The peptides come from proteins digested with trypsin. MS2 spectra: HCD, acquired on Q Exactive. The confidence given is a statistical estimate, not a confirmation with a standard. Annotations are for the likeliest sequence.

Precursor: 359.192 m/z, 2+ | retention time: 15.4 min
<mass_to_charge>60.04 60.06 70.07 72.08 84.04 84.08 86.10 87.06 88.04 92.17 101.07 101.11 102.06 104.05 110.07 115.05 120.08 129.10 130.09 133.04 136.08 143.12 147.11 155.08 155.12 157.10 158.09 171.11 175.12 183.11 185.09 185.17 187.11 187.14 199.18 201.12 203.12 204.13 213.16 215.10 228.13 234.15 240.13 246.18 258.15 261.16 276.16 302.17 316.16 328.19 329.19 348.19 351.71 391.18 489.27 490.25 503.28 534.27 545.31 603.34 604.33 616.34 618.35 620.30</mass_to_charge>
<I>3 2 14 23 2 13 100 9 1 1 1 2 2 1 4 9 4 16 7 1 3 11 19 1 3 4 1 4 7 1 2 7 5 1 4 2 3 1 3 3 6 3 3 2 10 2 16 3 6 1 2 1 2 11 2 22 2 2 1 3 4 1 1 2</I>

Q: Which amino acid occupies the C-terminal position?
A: K (lysine).

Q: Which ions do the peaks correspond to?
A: {"y1": 147.11, "y2": 276.16, "y3": 391.18, "y4": 490.25, "y5": 603.34, "y5^2": 302.17, "b2": 115.05, "b3": 228.13, "y1-18": 129.10, "y1-17": 130.09, "y2-18": 258.15, "a2": 87.06, "internal GL-28": 143.12, "internal GL": 171.11, "internal LV-28": 185.17, "internal VD-28": 187.11, "internal LV": 213.16, "internal VD": 215.10, "internal LVD": 328.19, "V immonium": 72.08, "E-18 immonium": 84.04, "K-17 immonium": 84.08, "L/I immonium": 86.10, "D immonium": 88.04, "K immonium": 101.11, "E immonium": 102.06}

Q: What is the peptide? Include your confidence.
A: GGLVDEK (confidence 99%)